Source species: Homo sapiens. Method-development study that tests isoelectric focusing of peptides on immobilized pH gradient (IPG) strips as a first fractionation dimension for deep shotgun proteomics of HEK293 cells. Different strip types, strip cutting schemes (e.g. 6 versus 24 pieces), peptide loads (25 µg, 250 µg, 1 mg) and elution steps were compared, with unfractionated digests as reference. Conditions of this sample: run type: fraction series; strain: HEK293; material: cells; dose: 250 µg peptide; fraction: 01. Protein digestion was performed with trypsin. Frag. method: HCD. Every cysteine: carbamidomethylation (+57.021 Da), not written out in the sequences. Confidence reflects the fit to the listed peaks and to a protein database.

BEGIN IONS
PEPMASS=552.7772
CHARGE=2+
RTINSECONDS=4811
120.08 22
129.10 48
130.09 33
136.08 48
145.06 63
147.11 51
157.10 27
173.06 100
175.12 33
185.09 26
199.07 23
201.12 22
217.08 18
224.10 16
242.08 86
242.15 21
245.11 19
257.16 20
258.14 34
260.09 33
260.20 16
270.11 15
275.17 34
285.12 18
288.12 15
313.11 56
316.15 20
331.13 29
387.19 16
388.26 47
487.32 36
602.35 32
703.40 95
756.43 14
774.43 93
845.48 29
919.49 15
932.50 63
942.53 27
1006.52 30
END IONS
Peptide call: [+43.0058]-ESAATDVLQK
ID confidence: secure, 99%
Calculated mass: 1103.5459 Da
Bonds covered: 9 of 9
Protein match: DnaJ homolog subfamily C member 11 (DNAJC11, Q9NVH1)
Species: Homo sapiens
Order not fixed by the main ion series: none
Peak labels:
147.11	y1
275.17	y2
388.26	y3
487.32	y4
602.35	y5
703.40	y6
774.43	y7
845.48	y8
932.50	y9
173.06	b1
260.09	b2
331.13	b3
129.10	y1-H2O
130.09	y1-NH3
257.16	y2-H2O
258.14	y2-NH3
756.43	y7-H2O
242.08	b2-H2O
313.11	b3-H2O
145.06	a1
199.07	int TD-H2O
217.08	int TD
242.15	int LQ
270.11	int ATD-H2O
288.12	int ATD
316.15	int TDV
387.19	int ATDV